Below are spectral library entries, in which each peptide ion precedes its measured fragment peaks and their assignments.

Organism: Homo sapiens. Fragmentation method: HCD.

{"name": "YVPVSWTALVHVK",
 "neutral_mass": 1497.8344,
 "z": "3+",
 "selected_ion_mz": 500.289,
 "peak_list": [[110.072,26.2,"immonium H"],[120.082,30.7],[129.055,3.2],[129.103,24.5,"y1-H2O"],[130.066,12.1],[130.087,8.3,"y1-NH3"],[136.076,86.8,"immonium Y"],[147.114,16.6,"y1"],[158.093,9.7],[159.092,15.1,"immonium W"],[159.113,2.7],[167.082,3.3],[169.134,63.4],[171.114,3.0],[173.129,4.7],[175.120,24.8],[183.150,4.3],[186.089,2.9],[197.129,39.4],[199.181,4.1],[201.125,3.5],[211.144,3.4],[213.994,4.6],[215.140,18.4],[232.004,9.5],[235.120,24.4],[235.145,100.0,"a2"],[237.135,12.4],[243.134,4.0],[244.166,12.0],[246.126,2.9],[246.181,4.1,"y2"],[255.021,3.9],[263.140,14.6,"b2"],[267.109,2.9],[273.031,33.4],[274.015,10.8],[283.025,2.9],[284.010,10.3],[284.161,19.7,"int. PVS"],[288.205,3.2],[294.662,7.8],[310.178,4.2],[310.211,3.0],[328.169,3.2],[383.242,23.7,"y3"],[384.718,3.7],[401.289,21.7],[412.910,3.5,"y11^3"],[424.229,3.9],[450.772,6.4],[455.969,4.4],[459.268,3.2,"b4"],[470.244,3.2,"int. PVSW"],[477.245,2.9],[481.757,3.4],[481.820,59.8],[482.315,14.3,"y4"],[495.836,3.1],[496.272,7.2],[496.996,13.3],[502.337,7.2],[507.311,44.5],[516.316,9.1],[553.281,7.8],[562.829,9.5],[563.824,3.6],[570.330,3.8,"y10^2"],[571.833,54.9],[580.770,9.4],[585.767,2.9],[595.397,24.3,"y5"],[610.362,3.4],[613.329,3.1],[618.859,18.9,"y11^2"],[621.377,3.9],[628.375,33.9],[629.285,16.6],[629.797,7.2],[642.325,2.8,"int. PVSWTA"],[666.437,16.9,"y6"],[684.914,3.2],[699.453,2.8],[709.370,2.9],[742.378,7.5],[744.427,4.2],[750.419,3.2],[767.484,20.9,"y7"],[768.442,9.9],[781.339,13.3],[788.445,4.7],[795.418,8.4],[812.536,4.4],[855.466,4.4],[894.443,9.5],[953.557,11.9,"y8"],[1022.583,2.9,"y9-H2O"],[1023.457,13.0],[1040.594,48.8,"y9"],[1139.674,3.5,"y10"]]}
Estimated confidence: firm, 99%

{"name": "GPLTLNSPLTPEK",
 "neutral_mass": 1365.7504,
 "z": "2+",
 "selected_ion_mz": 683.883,
 "peak_list": [[101.072,4.0],[110.072,4.7],[120.081,6.1],[127.087,44.5,"a2"],[129.103,9.3,"y1-H2O"],[130.087,5.3,"y1-NH3"],[136.076,5.2],[143.118,5.0],[147.113,14.2,"y1"],[155.082,78.9,"b2"],[171.113,7.1,"int. TP-CO"],[173.129,2.6],[175.119,2.9],[183.150,10.0,"int. PL-CO"],[185.129,3.0],[187.144,13.9,"int. LT-CO"],[197.129,3.2,"int. LT-H2O"],[199.108,5.5,"int. TP"],[200.104,3.0],[211.145,8.0,"int. PL"],[212.103,2.6],[215.140,9.5,"int. LT"],[221.449,10.2],[227.103,13.7,"int. PE"],[228.135,5.2,"int. LN"],[238.119,2.7],[239.096,2.5],[240.135,2.5],[240.171,14.5,"a3"],[242.151,2.7],[250.155,7.0,"b3-H2O"],[256.130,5.5],[258.145,4.7,"y2-H2O"],[268.166,21.9,"b3"],[271.141,3.4],[276.156,6.2,"y2"],[294.182,14.9,"int. PLT-H2O"],[298.178,2.8,"int. SPL"],[311.172,2.6,"int. TLN-H2O"],[312.192,11.5,"int. PLT"],[314.172,2.9],[324.191,4.5],[329.182,4.4,"int. TLN"],[334.177,4.9],[336.229,2.5],[341.146,3.0],[341.219,8.5,"a4"],[351.203,20.4,"b4-H2O"],[355.070,4.5],[355.198,5.9,"y3-H2O"],[359.029,9.0],[369.214,19.1,"b4"],[373.209,100.0,"y3"],[381.214,2.5],[385.210,3.0],[399.227,3.0,"int. SPLT"],[410.277,2.3],[419.267,5.7],[429.089,5.5],[436.292,7.3],[440.215,2.3],[441.248,3.5],[448.220,3.0],[454.303,9.1,"a5"],[456.248,4.7,"y4-H2O"],[457.245,2.8],[464.288,14.1,"b5-H2O"],[474.256,21.0,"y4"],[482.299,5.9,"b5"],[495.259,3.7],[496.242,3.1],[513.269,3.8],[561.305,3.2],[579.318,3.6,"b6-NH3"],[608.339,4.9],[609.330,2.5],[626.354,3.9,"int. PLTLNS"],[630.822,2.6],[638.352,2.2],[648.338,4.1],[655.374,4.9,"y12^2"],[665.361,4.4,"b7-H2O"],[665.874,3.6],[666.354,5.7],[666.867,2.5],[674.879,6.2,"precursor-H2O^2"],[709.391,2.7],[727.401,4.6],[771.425,30.2,"y7"],[867.461,4.4,"y8-H2O"],[868.448,5.3,"y8-NH3"],[885.468,61.6,"y8"],[976.546,4.7,"b10-H2O"],[980.542,3.1,"y9-H2O"],[994.556,4.5,"b10"],[998.553,44.0,"y9"],[1081.585,4.7,"y10-H2O"],[1082.582,4.7,"y10-NH3"],[1099.601,57.6,"y10"],[1212.685,15.1,"y11"]]}
Estimated confidence: firm, 99%

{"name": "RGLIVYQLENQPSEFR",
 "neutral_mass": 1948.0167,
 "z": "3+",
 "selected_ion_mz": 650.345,
 "peak_list": [[101.072,24.3,"immonium Q"],[102.055,9.5,"immonium E"],[104.053,9.7],[110.072,23.6],[114.111,8.1],[116.071,4.4],[120.081,41.0,"immonium F"],[128.107,4.5],[129.103,36.7],[130.086,7.3],[136.076,76.9,"immonium Y"],[141.102,7.6],[143.118,8.8],[144.081,48.0],[147.113,20.1],[157.134,16.0],[158.093,7.3,"y1-NH3"],[159.092,7.0],[169.134,4.4],[171.092,29.5],[173.129,17.9],[175.119,41.4,"y1"],[181.097,9.5],[183.113,15.4],[183.149,7.3],[185.129,13.6],[185.165,26.8],[187.144,29.1],[197.129,9.6],[199.181,9.1],[201.124,23.1],[212.103,4.4],[213.160,16.9],[215.139,28.5],[226.083,9.7],[226.119,4.6,"y3^2"],[227.176,4.4],[228.134,9.5],[240.135,7.3],[242.150,11.4],[243.109,6.9],[243.134,20.7],[250.118,4.2],[253.097,10.4],[270.124,23.2],[272.173,7.3],[288.203,7.0],[292.129,18.2],[296.197,46.2],[303.177,4.2],[305.027,13.1],[314.208,17.5],[318.163,13.8,"y5^2"],[322.187,21.6,"y2"],[351.719,16.5,"b6^2"],[369.177,10.5],[383.209,4.4],[385.281,7.8],[415.748,7.7,"b7^2"],[416.261,8.2],[440.298,18.7,"b4"],[451.229,4.4,"y3"],[511.372,12.4,"a5"],[512.251,8.3],[530.267,9.7],[538.262,12.1,"y4"],[539.367,86.5,"b5"],[545.305,14.3],[587.290,26.0],[618.289,6.8,"y5-NH3"],[635.315,100.0,"y5"],[658.394,13.4],[674.323,35.9],[674.434,9.3,"a6"],[702.430,38.5,"b6"],[759.439,36.3],[763.370,13.5,"y6"],[787.407,21.5],[802.493,11.5,"a7"],[830.489,63.6,"b7"],[845.485,8.8],[860.388,7.2,"y7-NH3"],[870.470,7.2],[877.417,35.1,"y7"],[887.496,60.1],[915.577,11.2,"a8"],[916.447,21.1],[943.569,16.8,"b8"],[974.527,11.4],[986.564,34.6],[989.437,12.8,"y8-NH3"],[1006.458,22.5,"y8"],[1029.534,19.7],[1044.615,8.1,"a9"],[1072.616,16.4,"b9"],[1087.608,9.7],[1099.645,11.5],[1101.566,7.5],[1119.549,12.8,"y9"],[1155.573,24.4]]}
Estimated confidence: firm, 99%